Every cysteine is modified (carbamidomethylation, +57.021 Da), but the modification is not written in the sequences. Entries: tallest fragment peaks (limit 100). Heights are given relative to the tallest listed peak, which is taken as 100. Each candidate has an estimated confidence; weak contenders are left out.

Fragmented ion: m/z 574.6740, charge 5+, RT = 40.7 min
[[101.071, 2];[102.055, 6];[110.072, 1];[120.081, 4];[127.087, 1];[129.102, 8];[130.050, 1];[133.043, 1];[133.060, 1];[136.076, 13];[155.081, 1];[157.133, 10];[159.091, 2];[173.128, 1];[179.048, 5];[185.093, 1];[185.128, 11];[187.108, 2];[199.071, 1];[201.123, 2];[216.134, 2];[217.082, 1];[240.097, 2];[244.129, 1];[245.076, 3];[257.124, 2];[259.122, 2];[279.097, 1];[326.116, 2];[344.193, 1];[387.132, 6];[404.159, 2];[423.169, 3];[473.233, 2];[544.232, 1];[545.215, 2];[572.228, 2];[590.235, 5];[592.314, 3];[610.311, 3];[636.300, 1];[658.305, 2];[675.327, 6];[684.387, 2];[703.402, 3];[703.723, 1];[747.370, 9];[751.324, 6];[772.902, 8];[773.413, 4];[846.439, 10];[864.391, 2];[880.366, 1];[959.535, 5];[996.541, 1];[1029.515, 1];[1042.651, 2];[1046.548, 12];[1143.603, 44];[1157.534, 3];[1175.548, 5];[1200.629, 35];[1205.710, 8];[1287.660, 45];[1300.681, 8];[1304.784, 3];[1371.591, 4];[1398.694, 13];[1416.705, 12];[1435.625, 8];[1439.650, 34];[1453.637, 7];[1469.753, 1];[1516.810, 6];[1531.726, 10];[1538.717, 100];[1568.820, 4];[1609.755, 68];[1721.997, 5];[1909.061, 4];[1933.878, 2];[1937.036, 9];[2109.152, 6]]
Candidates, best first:
#1 QQM(ox)WISKQEYDESGPSIVHRKCF | 99%
Mods: oxidation on M3; Formula: C125H189N35O39S2; Precursor error: +0.4 ppm; Share of listed intensity explained: 44%; Neutral mass: 2868.334 Da; Order not shown by the fragments: I5-E9, S16-I17, R20-K21, C22-F23
Peak annotations:
ion	m/z
a1	101.07
immonium E	102.06
immonium H	110.07
immonium F	120.08
int(GP-CO)	127.09
immonium C(cam)	133.04
immonium Y	136.08
int(GP)	155.08
immonium W	159.09
int(IS-CO)	173.13
int(PS)	185.09
int(ES-H2O)	199.07
int(IS)	201.12
int(SK)	216.13
int(ES)	217.08
b2-NH3	240.10
int(DE)	245.08
b2	257.12
int(YD)	279.10
y2	326.12
int(SKQ)	344.19
b3-NH3	387.13
b3	404.16
int(SKQE)	473.23
b4-H2O	572.23
b4	590.24
y4	610.31
y5	747.37
y6	846.44
y8	1046.55
y9	1143.60
b9-H2O	1157.53
b9	1175.55
y10	1200.63
y11	1287.66
y12-H2O	1398.69
y12	1416.71
b11-H2O	1435.63
b11	1453.64
y13	1531.73
y16-H2O	1933.88

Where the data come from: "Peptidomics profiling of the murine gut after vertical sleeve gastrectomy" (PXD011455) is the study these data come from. Species: Mus musculus. The study asks whether raised plasma GLP-1 and PYY after bariatric surgery come from changes in gut hormone production. Peptides were profiled in stomach, intestinal regions and pancreas of mice after vertical sleeve gastrectomy or sham surgery. Sample details: extract: 80% acetonitrile supernatant, HLB solid phase extraction, reduced and alkylated peptides. No protease was added before measurement. Measurements were performed with Q Exactive as the instrument.